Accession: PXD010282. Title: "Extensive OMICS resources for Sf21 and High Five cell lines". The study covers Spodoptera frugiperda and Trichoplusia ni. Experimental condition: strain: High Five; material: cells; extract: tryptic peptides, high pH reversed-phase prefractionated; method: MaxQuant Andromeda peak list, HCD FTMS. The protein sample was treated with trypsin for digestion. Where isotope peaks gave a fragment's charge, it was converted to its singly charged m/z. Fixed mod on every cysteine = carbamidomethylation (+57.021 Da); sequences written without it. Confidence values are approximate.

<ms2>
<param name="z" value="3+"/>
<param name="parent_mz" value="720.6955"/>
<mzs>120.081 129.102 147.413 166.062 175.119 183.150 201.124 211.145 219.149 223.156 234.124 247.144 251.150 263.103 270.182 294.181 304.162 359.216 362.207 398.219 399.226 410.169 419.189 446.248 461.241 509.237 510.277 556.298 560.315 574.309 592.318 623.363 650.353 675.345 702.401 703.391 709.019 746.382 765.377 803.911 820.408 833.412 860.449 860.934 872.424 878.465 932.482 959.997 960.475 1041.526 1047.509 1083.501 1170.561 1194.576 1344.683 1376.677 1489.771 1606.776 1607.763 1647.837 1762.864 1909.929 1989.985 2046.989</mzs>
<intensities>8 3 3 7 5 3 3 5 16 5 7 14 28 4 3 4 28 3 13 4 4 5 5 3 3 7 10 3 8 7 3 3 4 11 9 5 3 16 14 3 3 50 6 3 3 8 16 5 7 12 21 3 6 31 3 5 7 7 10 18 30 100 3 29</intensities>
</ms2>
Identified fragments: imm F 120.081, y(1) 175.119, a(2) 223.156, b(2) 251.150, int. FD 263.103, y(2) 304.162, b(3) 398.219, y(3) 419.189, y(9)-NH3 1083.501, y(11) 1376.677, y(12) 1489.771, y(14) 1647.837, y(15) 1762.864, y(16) 1909.929, y(17) 2046.989
Suggested sequence: LHFDSAILYPALREN[Deamidated]DER
How sure: 0.95
Chemical formula: C96H146N26O31 | Share of listed intensity explained: 41% | Bond coverage: 9 of 17 | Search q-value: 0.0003 | Source protein: Glutathione S-transferase 1-like (LOC113499293, A0A7E5W5L7) | Residues: 100-117 | Organism: Trichoplusia ni